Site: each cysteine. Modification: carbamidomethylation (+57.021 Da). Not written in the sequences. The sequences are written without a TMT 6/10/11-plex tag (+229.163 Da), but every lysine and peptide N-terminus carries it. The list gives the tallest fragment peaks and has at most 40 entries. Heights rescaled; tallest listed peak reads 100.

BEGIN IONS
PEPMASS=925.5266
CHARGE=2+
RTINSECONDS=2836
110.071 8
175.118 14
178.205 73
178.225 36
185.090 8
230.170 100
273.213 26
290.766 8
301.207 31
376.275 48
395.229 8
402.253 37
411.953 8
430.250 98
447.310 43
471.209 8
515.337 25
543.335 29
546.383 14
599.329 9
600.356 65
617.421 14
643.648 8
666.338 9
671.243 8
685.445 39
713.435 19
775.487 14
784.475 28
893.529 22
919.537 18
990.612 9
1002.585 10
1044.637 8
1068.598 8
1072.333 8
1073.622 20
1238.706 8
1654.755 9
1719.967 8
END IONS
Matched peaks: 230.170 (cleaved tag); 273.213 (a1); 301.207 (b1); 376.275 (y1); 402.253 (a2); 430.250 (b2); 447.310 (y2); 515.337 (a3); 543.335 (b3); 546.383 (y3); 600.356 (b4); 617.421 (y4); 685.445 (a5); 713.435 (b5); 775.487 (y6); 784.475 (b6); 893.529 (precursor-CH4SO^2); 919.537 (y8)
Plausible peptides: {"AEIGIAM(ox)GSGTAVAK": 0.99}
Modified residues: oxidation on M7
Formula: C74[13C]8H142N18[15N]2O25S
Monoisotopic mass: 1849.0385 Da
Mass error: +0.1 ppm
Matched intensity: 70%
Bond coverage: 12 of 14

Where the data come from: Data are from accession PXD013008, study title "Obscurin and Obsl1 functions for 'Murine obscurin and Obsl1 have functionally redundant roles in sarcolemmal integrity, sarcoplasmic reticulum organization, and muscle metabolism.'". Species sampled: Mus musculus. The sample: run type: fraction series; material: tibialis anterior muscle. Proteolysis: trypsin. MS/MS on LTQ Orbitrap Elite, fragmentation by HCD.